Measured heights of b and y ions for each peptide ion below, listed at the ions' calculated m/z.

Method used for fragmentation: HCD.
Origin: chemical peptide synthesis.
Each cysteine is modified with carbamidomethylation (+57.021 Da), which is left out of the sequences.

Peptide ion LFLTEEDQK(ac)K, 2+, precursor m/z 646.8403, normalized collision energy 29
147.113:0.07 [y1]
261.160:1.00 [b2]
317.218:0.14 [y2]
374.244:0.11 [b3]
445.277:0.08 [y3]
460.222:0.05 [y7^2]
475.292:0.05 [b4]
516.764:0.11 [y8^2]
560.304:0.14 [y4]
590.298:0.03 [y9^2]
689.346:0.25 [y5]
818.389:0.40 [y6]
919.437:0.98 [y7]
1032.521:0.90 [y8]
1179.589:0.11 [y9]

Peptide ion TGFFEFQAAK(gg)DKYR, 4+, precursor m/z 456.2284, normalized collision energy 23
159.076:0.03 [b2]
306.145:0.10 [b3]
322.510:0.02 [y7^3]
338.182:0.01 [y2]
365.196:0.02 [y8^3]
412.225:0.05 [y5^2]
414.219:0.07 [y9^3]
447.743:0.25 [y6^2]
453.213:0.08 [b4]
466.277:0.02 [y3]
483.262:1.00 [y7^2]
506.256:0.03 [y11^3]
547.291:0.29 [y8^2]
555.279:0.05 [y12^3]
574.286:0.02 [y13^3]
581.304:0.02 [y4]
582.256:0.25 [b5]
620.825:0.13 [y9^2]
685.347:0.06 [y10^2]
729.324:0.07 [b6]
758.881:0.06 [y11^2]
857.383:0.02 [b7]
894.479:0.01 [y6]

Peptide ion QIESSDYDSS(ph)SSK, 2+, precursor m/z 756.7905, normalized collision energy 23
242.150:0.67 [b2]
371.193:0.22 [b3]
488.175:0.26 [y4]
571.698:0.24 [y10^2]
575.207:0.46 [y5]
636.219:0.24 [y11^2]
853.298:0.45 [y7]
968.324:0.67 [y8]
1055.356:0.74 [y9]
1142.389:0.86 [y10]
1271.431:1.00 [y11]

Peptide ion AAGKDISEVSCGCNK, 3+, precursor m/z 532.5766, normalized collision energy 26
143.081:0.09 [b2]
147.113:0.02 [y1]
261.156:0.04 [y2]
319.623:0.09 [y5^2]
322.174:0.01 [b7^2]
363.139:0.27 [y6^2]
386.695:0.09 [b8^2]
412.673:0.11 [y7^2]
421.186:0.03 [y3]
436.230:0.08 [b9^2]
443.225:0.01 [b5]
478.208:0.29 [y4]
479.746:0.10 [b10^2]
556.309:0.09 [b6]
638.238:0.40 [y5]
643.341:0.08 [b7]
725.271:1.00 [y6]
727.324:0.18 [y13^2]
762.843:0.06 [y14^2]
772.384:0.74 [b8]
824.339:0.15 [y7]
871.452:0.14 [b9]
953.382:0.03 [y8]
958.484:0.03 [b10]
1040.414:0.01 [y9]

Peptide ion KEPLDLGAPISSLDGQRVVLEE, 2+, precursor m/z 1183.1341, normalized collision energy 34
258.145:0.25 [b2]
277.103:0.01 [y2]
355.198:0.04 [b3]
390.187:0.01 [y3]
468.282:0.19 [b4]
583.309:0.28 [b5]
696.393:0.16 [b6]
744.425:0.06 [y6]
753.414:0.06 [b7]
771.412:0.04 [y14^2]
824.451:0.30 [b8]
872.484:0.03 [y7]
929.505:1.00 [y8]
988.544:0.04 [b19^2]
1034.588:0.03 [b10]
1044.532:0.10 [y9]
1054.565:0.12 [y20^2]
1109.608:0.04 [b21^2]
1119.087:0.03 [y21^2]
1157.616:0.07 [y10]
1244.648:0.10 [y11]
1331.680:0.16 [y12]
1436.763:0.01 [b14]
1444.764:0.03 [y13]
1541.817:0.33 [y14]
1612.854:0.03 [y15]

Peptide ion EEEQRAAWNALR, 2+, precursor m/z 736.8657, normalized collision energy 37
175.119:1.00 [y1]
259.092:0.21 [b2]
288.203:0.13 [y2]
359.240:0.11 [y3]
372.170:0.09 [b6^2]
388.135:0.06 [b3]
473.283:0.25 [y4]
479.272:0.05 [y8^2]
500.728:0.02 [b8^2]
543.302:0.71 [y9^2]
557.749:0.07 [b9^2]
593.268:0.06 [b10^2]
607.823:0.38 [y10^2]
659.362:0.37 [y5]
672.344:0.68 [y11^2]
730.399:0.53 [y6]
743.332:0.05 [b6]
801.437:0.80 [y7]
814.369:0.23 [b7]
1000.448:0.18 [b8]
1114.491:0.19 [b9]
1185.528:0.23 [b10]
1298.612:0.11 [b11]

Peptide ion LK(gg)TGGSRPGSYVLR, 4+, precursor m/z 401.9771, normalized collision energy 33
175.119:0.29 [y1]
178.618:0.01 [b2^2]
194.139:0.02 [y3^2]
288.203:0.37 [y2]
356.229:0.05 [b2]
387.271:0.27 [y3]
396.224:0.04 [y7^2]
457.277:0.01 [b3]
474.275:0.02 [y8^2]
484.767:0.01 [b9^2]
517.791:0.06 [y9^2]
528.283:0.03 [b10^2]
546.301:0.34 [y10^2]
550.335:0.06 [y4]
574.812:1.00 [y11^2]
625.336:0.65 [y12^2]
637.367:0.01 [y5]
694.388:0.03 [y6]
791.441:0.25 [y7]